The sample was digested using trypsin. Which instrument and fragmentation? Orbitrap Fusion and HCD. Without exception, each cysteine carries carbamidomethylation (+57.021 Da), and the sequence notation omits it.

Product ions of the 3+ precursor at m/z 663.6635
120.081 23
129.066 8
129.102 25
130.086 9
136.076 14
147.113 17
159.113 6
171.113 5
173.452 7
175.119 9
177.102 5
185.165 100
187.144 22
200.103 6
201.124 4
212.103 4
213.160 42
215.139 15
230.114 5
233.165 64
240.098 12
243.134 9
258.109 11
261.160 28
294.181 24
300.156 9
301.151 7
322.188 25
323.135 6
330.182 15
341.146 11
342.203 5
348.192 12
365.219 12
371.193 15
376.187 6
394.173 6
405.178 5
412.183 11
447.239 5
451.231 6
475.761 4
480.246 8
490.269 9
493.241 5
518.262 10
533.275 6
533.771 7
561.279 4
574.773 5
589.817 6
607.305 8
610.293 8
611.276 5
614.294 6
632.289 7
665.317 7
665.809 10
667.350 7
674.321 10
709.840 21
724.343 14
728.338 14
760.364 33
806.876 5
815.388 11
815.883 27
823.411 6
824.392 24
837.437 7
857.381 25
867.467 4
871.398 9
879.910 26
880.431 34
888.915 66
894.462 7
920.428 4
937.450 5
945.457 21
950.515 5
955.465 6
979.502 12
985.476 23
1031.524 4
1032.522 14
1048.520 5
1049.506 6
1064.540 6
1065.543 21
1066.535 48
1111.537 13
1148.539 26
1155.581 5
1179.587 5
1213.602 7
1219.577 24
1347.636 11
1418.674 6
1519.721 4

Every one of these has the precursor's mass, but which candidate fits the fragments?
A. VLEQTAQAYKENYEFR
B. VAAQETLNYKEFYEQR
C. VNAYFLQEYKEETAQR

The answer is A.

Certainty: high
Peak identities: F immonium (120.081), Y immonium (136.076), y1 (175.119), a2 (185.165), internal AQ (200.103), internal QT-H2O (212.103), b2 (213.160), internal LE-CO (215.139), internal QT (230.114), internal EQ-H2O (240.098), internal LE (243.134), internal EQ (258.109), internal QTA (301.151), y2 (322.188), b3 (342.203), internal LEQ (371.193), y3 (451.231), y7^2 (493.241), y8^2 (574.773), y9^2 (610.293), y4 (614.294), y10-H2O^2 (665.317), y10-NH3^2 (665.809), y10^2 (674.321), y11^2 (709.840), y5 (728.338), y12^2 (760.364), y13-H2O^2 (815.388), y13-NH3^2 (815.883), y13^2 (824.392), y6 (857.381), y14-H2O^2 (879.910), y14^2 (888.915), y15^2 (945.457), y7 (985.476), y8 (1148.539), y9 (1219.577), y10 (1347.636), y11 (1418.674), y12 (1519.721)